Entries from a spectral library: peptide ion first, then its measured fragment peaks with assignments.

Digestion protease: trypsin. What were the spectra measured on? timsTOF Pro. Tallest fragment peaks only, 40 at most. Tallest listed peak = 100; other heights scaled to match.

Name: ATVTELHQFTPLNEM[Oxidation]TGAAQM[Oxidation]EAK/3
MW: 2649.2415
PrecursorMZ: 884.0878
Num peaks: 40
599.7569 7 y11++
601.2617 9 internal-PLNEM[Oxidation]
622.2848 11 y5+
656.7756 27 y12++
693.3182 32 y6+
762.8375 7
764.3571 20 y7+
821.3806 37 y8+
878.4032 9 parent-NH3+++
880.4488 9 b8+
893.9323 8
922.4283 41 y9+
956.3413 8
1027.5159 16 b9+
1069.4652 18 y10+
1128.5640 55 b10+
1164.4825 6
1181.5732 7
1207.6041 10 b11-H2O+
1313.5469 14
1338.7061 18 b12+
1434.7352 10 b13-H2O+
1452.7374 8 b13+
1453.7380 9 b13+ M+1
1504.6655 25 y14-H2O+
1522.6851 100 y14+
1581.7960 24 b14+
1623.7329 15 y15+
1728.8015 7 b15+
1811.8591 10 b16-H2O+
1868.8636 9 b17-H2O+
1939.9043 8 b18-H2O+
1956.9364 15
2139.9656 7
2157.0059 6 b20+
2379.0879 6 y21+
2504.1157 9 b23+
2585.2366 9
2615.2126 16
2632.2339 61
Match confidence: 99%

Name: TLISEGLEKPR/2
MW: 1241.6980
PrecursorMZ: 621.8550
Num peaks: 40
274.1015 3 internal-SEG
310.2084 3 b3-H2O+
311.2160 4
314.2068 3 internal-LIS
328.2214 7 b3+
350.2039 3
411.1880 2
415.2613 3
417.9056 3
431.2335 3
453.5836 3
458.2424 7 y8++
460.2401 2
470.2240 6
470.3277 2
512.9159 3
516.2303 5
529.3082 9 y4+
530.3247 2
540.9080 8
542.3297 3
553.8147 3
583.3153 2 b6-H2O+
586.9127 3
612.8465 3 parent-H2O++
642.3951 5 y5+
643.3896 4
683.3834 4
699.4142 33 y6+
701.4244 3
757.4288 3
828.4578 44 y7+
829.4924 5
897.4774 10 y8-H2O+
915.4872 100 y8+
993.5314 2
1010.5671 3 y9-H2O+
1013.5696 2
1028.5723 66 y9+
1028.6023 9
Match confidence: 99%

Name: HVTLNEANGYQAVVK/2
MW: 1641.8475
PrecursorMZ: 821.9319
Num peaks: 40
209.1369 4 a2+
209.1437 2
238.1393 2
383.1967 3 b7++
414.1995 2
421.1962 3
434.2127 3
458.2243 2 internal-TLNE
528.7491 3
536.7669 3
550.2652 2 b10++
611.8167 2
640.8058 5 b12-H2O++
641.2960 3 b12-NH3++
649.8066 2 b12++
650.3064 7
678.3187 3
687.2766 2
694.3500 5 b6+
699.8116 2
708.4082 2
714.3540 5
717.3132 2
727.3334 2
750.3875 3
761.2975 2
765.3846 3 b7+
863.4598 2
879.4500 3
937.4661 2
949.5132 7 y9+
1018.4902 2
1039.5215 2
1078.5433 2 y10+
1192.5856 3 y11+
1230.5681 2
1298.6213 3 b12+
1406.7188 6 y13+
1624.8280 19
1642.8502 100 parent+
Match confidence: 99%

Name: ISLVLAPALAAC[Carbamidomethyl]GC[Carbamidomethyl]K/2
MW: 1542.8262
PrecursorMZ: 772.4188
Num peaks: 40
272.1602 2
284.1931 3
296.1947 16 b3-H2O+
296.2025 16
300.1912 4 internal-SLV
314.2046 2 b3+
384.2133 4
385.2407 3
395.2646 10 b4-H2O+
409.2764 2
410.2885 3
413.2766 14 b4+
457.3165 4
466.3000 6
467.3058 9
480.3170 4
484.3119 6
498.3306 7
524.1924 4 y4+
526.3561 4 b5+
537.3747 3
585.2952 3
586.2913 4
595.2219 3
595.2354 5 y5+
597.3981 7 b6+
616.2762 3
616.3191 3
666.2670 12 y6+
719.2744 3
779.3575 2 y7+
780.3498 4
801.3403 5
850.3876 4 y8+
857.4476 2
947.4409 100 y9+
1018.4800 38 y10+
1131.5645 20 y11+
1134.5516 6
1231.6373 3
Match confidence: 99%